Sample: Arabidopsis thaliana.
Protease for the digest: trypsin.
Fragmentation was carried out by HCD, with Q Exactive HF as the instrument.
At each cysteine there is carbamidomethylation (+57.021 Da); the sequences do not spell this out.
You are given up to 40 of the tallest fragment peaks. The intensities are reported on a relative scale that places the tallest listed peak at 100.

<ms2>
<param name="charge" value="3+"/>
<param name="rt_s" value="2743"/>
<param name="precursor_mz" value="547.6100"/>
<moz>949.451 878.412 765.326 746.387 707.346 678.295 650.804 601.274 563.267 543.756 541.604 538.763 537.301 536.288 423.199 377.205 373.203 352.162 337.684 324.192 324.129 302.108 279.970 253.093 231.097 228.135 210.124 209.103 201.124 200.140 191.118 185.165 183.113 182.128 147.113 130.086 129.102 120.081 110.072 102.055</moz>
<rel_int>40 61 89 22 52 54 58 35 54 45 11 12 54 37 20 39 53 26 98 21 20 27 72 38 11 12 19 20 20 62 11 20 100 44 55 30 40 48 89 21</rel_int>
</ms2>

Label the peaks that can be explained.
y1 (147.113) | y3 (377.205) | y5 (563.267) | y6 (678.295) | y7 (765.326) | y8 (878.412) | y9 (949.451) | y10(2+) (543.756) | y11(2+) (601.274) | y12(2+) (650.804) | y13(2+) (707.346) | b2 (228.135) | y1-H2O (129.102) | y1-NH3 (130.086) | b2-H2O (210.124) | b3-NH3 (324.192) | b5-H2O (537.301) | b6-H2O(2+) (337.684) | b7-NH3 (746.387) | b7-H2O(2+) (373.203) | a2 (200.140) | parent-H2O(3+) (541.604) | int LS-H2O (183.113) | int LS (201.124) | int HA (209.103) | int ET (231.097) | int DH (253.093) | int DHA (324.129) | int VDH (352.162) | int VDHA (423.199) | immonium E (102.055) | immonium H (110.072)

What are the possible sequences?
QVIVDHALSN[Deamidated]GETEK
Probability: 0.99

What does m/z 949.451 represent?
The peak at m/z 949.451 is y9: the last 9 residues (ALSNGETEK), charge 1+.